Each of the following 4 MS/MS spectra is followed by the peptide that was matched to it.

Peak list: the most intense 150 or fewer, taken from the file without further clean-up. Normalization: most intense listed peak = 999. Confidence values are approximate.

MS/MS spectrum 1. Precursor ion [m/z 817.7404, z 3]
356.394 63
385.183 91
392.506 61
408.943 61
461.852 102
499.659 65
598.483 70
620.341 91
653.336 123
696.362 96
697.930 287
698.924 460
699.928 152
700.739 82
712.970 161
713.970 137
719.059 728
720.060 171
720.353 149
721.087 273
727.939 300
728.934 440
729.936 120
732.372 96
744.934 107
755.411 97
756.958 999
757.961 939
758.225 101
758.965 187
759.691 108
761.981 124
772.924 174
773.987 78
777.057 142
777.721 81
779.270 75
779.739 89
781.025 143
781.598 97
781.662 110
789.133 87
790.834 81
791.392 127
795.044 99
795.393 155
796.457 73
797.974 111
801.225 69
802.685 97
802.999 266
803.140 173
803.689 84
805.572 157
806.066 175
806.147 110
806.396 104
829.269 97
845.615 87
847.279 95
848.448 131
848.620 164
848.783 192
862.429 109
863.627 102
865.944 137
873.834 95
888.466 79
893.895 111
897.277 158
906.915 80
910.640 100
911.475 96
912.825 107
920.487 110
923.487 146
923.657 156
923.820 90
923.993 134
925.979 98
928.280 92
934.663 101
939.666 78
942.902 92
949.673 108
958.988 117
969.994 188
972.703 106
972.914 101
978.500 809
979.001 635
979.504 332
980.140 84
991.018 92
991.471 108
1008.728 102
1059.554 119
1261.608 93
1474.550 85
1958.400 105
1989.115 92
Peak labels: [(978.500, "y20++"), (979.001, "y20++ isotope"), (979.504, "y20++ 2nd isotope"), (969.994, "y20-NH3++"), (795.393, "b14++"), (720.353, "y8"), (865.944, "y18++"), (791.392, "y9"), (958.988, "b18++"), (862.429, "y10"), (991.471, "y11"), (1261.608, "b11")]
First choice: [-17.0265]-QQQQPQQQRGAAKEAAGKSSGPTS
Confidence in the match: good
Mods: cyclisation to pyroglutamate on the N-terminus; Explained intensity: 18%; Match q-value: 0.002

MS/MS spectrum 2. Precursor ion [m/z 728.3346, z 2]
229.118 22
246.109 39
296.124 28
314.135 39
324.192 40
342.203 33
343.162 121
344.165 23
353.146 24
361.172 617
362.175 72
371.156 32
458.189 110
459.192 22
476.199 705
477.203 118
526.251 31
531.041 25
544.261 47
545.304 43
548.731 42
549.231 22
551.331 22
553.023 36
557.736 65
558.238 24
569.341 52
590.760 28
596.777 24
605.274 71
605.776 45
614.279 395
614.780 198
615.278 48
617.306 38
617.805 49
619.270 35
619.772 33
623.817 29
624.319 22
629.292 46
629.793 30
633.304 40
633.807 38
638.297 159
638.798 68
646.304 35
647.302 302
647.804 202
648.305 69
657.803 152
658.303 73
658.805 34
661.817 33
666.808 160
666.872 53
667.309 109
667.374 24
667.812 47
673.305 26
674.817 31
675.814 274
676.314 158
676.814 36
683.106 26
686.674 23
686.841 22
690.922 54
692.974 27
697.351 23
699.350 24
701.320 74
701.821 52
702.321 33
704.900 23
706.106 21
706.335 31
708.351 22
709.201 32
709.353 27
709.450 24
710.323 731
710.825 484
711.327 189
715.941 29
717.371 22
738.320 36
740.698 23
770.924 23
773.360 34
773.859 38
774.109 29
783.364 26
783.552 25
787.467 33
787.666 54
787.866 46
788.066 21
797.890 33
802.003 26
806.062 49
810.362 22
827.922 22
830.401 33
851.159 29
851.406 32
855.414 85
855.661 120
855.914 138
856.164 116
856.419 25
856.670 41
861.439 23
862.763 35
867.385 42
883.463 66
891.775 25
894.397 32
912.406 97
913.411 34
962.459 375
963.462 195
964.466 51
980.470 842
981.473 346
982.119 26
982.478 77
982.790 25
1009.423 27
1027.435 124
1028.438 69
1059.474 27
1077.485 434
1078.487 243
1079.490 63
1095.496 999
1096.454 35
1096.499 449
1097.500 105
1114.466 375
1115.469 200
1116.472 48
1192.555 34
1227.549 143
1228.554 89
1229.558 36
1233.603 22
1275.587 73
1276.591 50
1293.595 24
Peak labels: [(1095.496, "b10"), (980.470, "b9"), (476.199, "y5"), (361.172, "y4"), (1096.499, "b10 isotope"), (1077.485, "b10-H2O"), (614.279, "y12++"), (1114.466, "y11"), (962.459, "b9-H2O"), (981.473, "b9 isotope"), (647.302, "b12++"), (675.814, "b13++"), (1078.487, "b10-H2O isotope"), (647.804, "b12++ isotope"), (1115.469, "y11 isotope"), (614.780, "y12++ isotope"), (963.462, "b9-H2O isotope"), (666.808, "b13-H2O++"), (638.297, "b12-H2O++"), (676.314, "b13++ isotope"), (1227.549, "y12"), (1027.435, "y10"), (343.162, "y4-H2O"), (477.203, "y5 isotope"), (458.189, "y5-H2O"), (667.309, "b13-H2O++ isotope"), (1097.500, "b10 2nd isotope"), (912.406, "y9"), (1228.554, "y12 isotope"), (982.478, "b9 2nd isotope"), (1275.587, "b12-H2O"), (362.175, "y4 isotope"), (605.274, "y12-H2O++"), (1028.438, "y10 isotope"), (648.305, "b12++ 2nd isotope"), (638.798, "b12-H2O++ isotope"), (557.736, "y11++"), (1079.490, "b10-H2O 2nd isotope"), (964.466, "b9-H2O 2nd isotope"), (1276.591, "b12-H2O isotope"), (615.278, "y12++ 2nd isotope"), (1116.472, "y11 2nd isotope"), (667.812, "b13-H2O++ 2nd isotope"), (544.261, "b5"), (605.776, "y12-H2O++ isotope"), (548.731, "y11-H2O++"), (867.385, "b8"), (324.192, "b3-H2O"), (314.135, "internal DPT"), (246.109, "y3-H2O"), (676.814, "b13++ 2nd isotope"), (1229.558, "y12 2nd isotope"), (1096.454, "y11-H2O"), (646.304, "y7"), (1192.555, "b11"), (913.411, "y9 isotope"), (342.203, "b3"), (894.397, "y9-H2O"), (371.156, "internal DPTG"), (526.251, "b5-H2O"), (296.124, "internal DPT-H2O"), (1009.423, "y10-H2O"), (783.364, "y8"), (673.305, "b6"), (596.777, "b11++"), (558.238, "y11++ isotope"), (1293.595, "b12"), (344.165, "y4-H2O isotope"), (810.362, "b7"), (549.231, "y11-H2O++ isotope"), (459.192, "y5-H2O isotope"), (229.118, "b2")]
First choice: EVISDEHGIDPTGS
Confidence in the match: firm
Mods: none; Explained intensity: 71%; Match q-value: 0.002

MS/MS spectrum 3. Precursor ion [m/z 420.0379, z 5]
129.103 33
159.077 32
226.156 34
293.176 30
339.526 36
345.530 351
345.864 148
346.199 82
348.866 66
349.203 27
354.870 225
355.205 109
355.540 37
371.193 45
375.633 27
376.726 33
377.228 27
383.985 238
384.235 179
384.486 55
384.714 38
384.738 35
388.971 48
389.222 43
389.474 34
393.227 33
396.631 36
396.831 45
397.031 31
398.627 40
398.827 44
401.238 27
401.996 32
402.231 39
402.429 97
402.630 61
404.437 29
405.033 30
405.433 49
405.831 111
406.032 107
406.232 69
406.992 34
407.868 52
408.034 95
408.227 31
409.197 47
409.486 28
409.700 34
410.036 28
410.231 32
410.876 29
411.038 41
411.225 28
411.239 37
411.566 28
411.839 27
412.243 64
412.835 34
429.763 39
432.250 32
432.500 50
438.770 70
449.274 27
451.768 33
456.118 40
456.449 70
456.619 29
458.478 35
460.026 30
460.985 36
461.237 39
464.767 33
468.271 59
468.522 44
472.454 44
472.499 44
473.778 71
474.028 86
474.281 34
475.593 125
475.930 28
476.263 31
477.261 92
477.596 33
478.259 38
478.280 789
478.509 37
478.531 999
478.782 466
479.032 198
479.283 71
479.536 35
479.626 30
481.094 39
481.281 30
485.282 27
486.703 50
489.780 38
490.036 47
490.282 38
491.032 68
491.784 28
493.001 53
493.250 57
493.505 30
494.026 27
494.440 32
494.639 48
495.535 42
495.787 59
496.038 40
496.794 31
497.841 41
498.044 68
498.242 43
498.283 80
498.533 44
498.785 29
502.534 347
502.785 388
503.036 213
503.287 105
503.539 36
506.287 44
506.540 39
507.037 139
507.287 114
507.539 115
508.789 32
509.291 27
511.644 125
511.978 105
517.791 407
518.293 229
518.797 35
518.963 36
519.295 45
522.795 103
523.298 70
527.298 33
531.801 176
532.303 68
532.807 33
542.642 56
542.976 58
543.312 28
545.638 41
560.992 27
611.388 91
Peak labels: [(517.791, "y10++"), (345.530, "y10+++"), (518.293, "y10++ isotope"), (354.870, "b9+++"), (531.801, "b9++"), (345.864, "y10+++ isotope"), (475.593, "y13+++"), (355.205, "b9+++ isotope"), (522.795, "b9-H2O++"), (346.199, "y10+++ 2nd isotope"), (523.298, "b9-H2O++ isotope"), (532.303, "b9++ isotope"), (412.243, "y8++"), (371.193, "y4"), (355.540, "b9+++ 2nd isotope"), (518.797, "y10++ 2nd isotope"), (376.726, "y7++"), (527.298, "y5"), (532.807, "b9++ 2nd isotope"), (508.789, "y10-H2O++"), (159.077, "a2"), (476.263, "y13+++ 2nd isotope"), (475.930, "y13+++ isotope"), (377.228, "y7++ isotope"), (401.238, "b7-H2O++"), (509.291, "y10-H2O++ isotope"), (560.992, "y15+++")]
First choice: GETKKKFKDPNAPKRPPSA
Confidence in the match: good
Mods: none; Explained intensity: 22%; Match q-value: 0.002

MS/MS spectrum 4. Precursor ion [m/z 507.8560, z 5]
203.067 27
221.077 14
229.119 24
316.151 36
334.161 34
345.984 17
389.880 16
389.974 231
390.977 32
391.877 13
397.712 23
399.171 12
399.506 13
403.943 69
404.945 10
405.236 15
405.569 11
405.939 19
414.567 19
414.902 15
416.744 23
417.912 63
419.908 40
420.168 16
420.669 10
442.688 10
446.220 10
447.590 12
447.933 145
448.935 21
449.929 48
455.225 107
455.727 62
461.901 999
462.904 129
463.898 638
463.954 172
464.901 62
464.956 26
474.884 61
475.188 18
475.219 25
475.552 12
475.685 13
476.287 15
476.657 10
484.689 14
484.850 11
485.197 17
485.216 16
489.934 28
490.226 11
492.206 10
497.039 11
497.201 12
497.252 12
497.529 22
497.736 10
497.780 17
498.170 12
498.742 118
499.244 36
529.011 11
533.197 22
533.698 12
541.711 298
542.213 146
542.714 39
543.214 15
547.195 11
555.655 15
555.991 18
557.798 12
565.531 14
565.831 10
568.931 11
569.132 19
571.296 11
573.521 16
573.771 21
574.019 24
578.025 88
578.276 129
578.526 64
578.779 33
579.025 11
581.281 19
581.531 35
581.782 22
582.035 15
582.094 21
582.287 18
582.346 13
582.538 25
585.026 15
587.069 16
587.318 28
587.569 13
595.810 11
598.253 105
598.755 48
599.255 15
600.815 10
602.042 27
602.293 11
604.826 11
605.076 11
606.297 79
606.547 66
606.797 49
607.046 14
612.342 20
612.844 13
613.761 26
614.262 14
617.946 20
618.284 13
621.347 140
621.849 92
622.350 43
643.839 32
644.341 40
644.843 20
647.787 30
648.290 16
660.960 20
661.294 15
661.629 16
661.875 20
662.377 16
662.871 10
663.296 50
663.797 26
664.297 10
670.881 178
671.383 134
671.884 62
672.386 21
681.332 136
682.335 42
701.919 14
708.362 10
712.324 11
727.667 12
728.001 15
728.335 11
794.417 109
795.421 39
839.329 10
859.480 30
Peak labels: [(541.711, "y9++"), (670.881, "b12++"), (542.213, "y9++ isotope"), (621.347, "b11++"), (671.383, "b12++ isotope"), (598.253, "y10++"), (621.849, "b11++ isotope"), (671.884, "b12++ 2nd isotope"), (474.884, "y12+++"), (598.755, "y10++ isotope"), (622.350, "b11++ 2nd isotope"), (542.714, "y9++ 2nd isotope"), (647.787, "y11++"), (475.219, "y12+++ isotope"), (533.197, "y9-NH3++"), (672.386, "b12++ 3rd isotope"), (660.960, "y17+++"), (617.946, "y16+++"), (661.875, "b12-H2O++"), (612.342, "b11-H2O++"), (414.567, "b11+++"), (662.377, "b12-H2O++ isotope"), (648.290, "y11++ isotope"), (661.629, "y17+++ 2nd isotope"), (420.168, "y7++"), (599.255, "y10++ 2nd isotope"), (661.294, "y17+++ isotope"), (728.001, "y19+++ isotope"), (414.902, "b11+++ isotope"), (543.214, "y9++ 3rd isotope"), (484.689, "y8++"), (399.506, "y10+++ isotope"), (618.284, "y16+++ isotope"), (612.844, "b11-H2O++ isotope"), (727.667, "y19+++"), (447.590, "b12+++"), (533.698, "y9-NH3++ isotope"), (475.552, "y12+++ 2nd isotope"), (399.171, "y10+++"), (728.335, "y19+++ 2nd isotope"), (420.669, "y7++ isotope"), (839.329, "y7")]
First choice: LIKTVETRDGQVINETSQHHDD
Confidence in the match: good
Mods: none; Explained intensity: 26%; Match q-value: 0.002

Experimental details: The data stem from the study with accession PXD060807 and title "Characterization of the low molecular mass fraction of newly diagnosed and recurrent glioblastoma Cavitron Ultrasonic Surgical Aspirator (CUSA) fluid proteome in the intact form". Species: Homo sapiens. Pilot peptidomic study of the low molecular mass (<10 kDa) fraction of ultrasonic surgical aspirator (CUSA) fluid from newly diagnosed and recurrent glioblastoma. Fluid was pooled by tumor state and collection zone: tumor core, the 5-ALA fluorescent periphery and the non-fluorescent periphery. Each of the six pools was analysed intact by LC-MS in technical triplicate. Protease treatment was omitted before the peptides were measured. Recorded on LTQ Orbitrap Elite.